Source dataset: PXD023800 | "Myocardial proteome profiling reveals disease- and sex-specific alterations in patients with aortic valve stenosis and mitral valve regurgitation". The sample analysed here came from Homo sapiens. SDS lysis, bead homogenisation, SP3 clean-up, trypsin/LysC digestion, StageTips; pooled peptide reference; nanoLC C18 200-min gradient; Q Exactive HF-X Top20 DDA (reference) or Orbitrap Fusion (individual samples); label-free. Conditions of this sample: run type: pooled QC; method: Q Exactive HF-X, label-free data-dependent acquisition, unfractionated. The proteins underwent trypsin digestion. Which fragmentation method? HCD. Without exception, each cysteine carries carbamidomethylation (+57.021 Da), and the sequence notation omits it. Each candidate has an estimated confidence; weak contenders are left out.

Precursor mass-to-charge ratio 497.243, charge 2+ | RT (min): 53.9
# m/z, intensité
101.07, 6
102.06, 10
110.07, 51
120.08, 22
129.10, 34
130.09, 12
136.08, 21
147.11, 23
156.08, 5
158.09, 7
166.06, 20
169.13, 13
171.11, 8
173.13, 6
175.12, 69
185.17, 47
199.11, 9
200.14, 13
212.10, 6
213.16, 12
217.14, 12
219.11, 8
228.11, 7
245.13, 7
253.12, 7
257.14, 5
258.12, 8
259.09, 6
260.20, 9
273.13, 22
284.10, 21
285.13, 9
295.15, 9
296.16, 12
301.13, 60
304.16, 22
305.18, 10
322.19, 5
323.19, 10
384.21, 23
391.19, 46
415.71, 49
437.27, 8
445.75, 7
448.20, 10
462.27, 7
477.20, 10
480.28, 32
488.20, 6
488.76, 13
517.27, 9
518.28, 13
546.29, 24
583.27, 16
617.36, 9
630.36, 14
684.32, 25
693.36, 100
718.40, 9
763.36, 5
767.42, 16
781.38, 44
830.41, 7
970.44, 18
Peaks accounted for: imm(E) 102.06, imm(H) 110.07, imm(F) 120.08, imm(Y) 136.08, y1-NH3 158.09, y1 175.12, a2 273.13, b2 301.13, y2 304.16, y6++ 415.71, b3 448.20, y4 546.29, y5 693.36, y6 830.41
Interpretation: YHFLEER
How sure: high, 98%
Modified residues: none; Chemical formula: C46H64N12O13; Theoretical neutral mass: 992.4716 Da; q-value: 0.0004; Organism: Homo sapiens; Neutral mass: 992.471 Da; Residues whose order the peaks leave open: L4-E5